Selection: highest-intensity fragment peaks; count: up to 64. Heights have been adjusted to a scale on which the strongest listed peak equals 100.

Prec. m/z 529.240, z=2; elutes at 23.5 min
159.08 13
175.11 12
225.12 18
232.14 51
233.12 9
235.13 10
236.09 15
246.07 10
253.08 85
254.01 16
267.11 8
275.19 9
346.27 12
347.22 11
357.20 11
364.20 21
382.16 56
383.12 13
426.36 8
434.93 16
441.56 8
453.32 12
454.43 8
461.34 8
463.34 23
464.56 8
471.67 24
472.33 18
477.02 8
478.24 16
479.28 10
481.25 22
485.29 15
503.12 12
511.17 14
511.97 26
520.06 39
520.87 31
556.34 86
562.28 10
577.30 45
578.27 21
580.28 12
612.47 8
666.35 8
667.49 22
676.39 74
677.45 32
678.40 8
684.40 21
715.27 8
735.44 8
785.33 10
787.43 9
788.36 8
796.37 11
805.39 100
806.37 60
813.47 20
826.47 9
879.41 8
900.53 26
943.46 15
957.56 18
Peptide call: DHEVVMDGR (prob. 99%)
Molecular formula: C42H68N14O16S
Calculated mass: 1056.4658 Da
Bond coverage: 7 of 8
Order taken from the database: D1-H2
Ion assignments:
ion	m/z
y1	175.11
y2	232.14
y3	347.22
y4	478.24
y5	577.30
y6	676.39
y7	805.39
b2	253.08
b3	382.16
b4	481.25
b5	580.28
b7	826.47
y4-NH3	461.34
y7-H2O	787.43
b2-H2O	235.13
b3-H2O	364.20
b5-H2O	562.28
a2	225.12
precursor-H2O++	520.06
b3 isotope	383.12
y5 isotope	578.27
y6 isotope	677.45
y7 isotope	806.37

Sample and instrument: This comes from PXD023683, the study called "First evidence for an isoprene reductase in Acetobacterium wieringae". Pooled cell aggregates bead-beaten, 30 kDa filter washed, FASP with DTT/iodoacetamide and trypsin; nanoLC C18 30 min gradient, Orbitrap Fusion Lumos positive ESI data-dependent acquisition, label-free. The sample: organism: enrichment culture (Acetobacterium wieringae and Comamonas sp.); material: cells; medium: H2/bicarbonate minimal medium; treatment: no isoprene; time: 10 days. The protease here was trypsin. Spectra from Orbitrap Fusion Lumos, fragmentation method HCD. Low-resolution MS/MS; allow 0.5 m/z on fragment masses.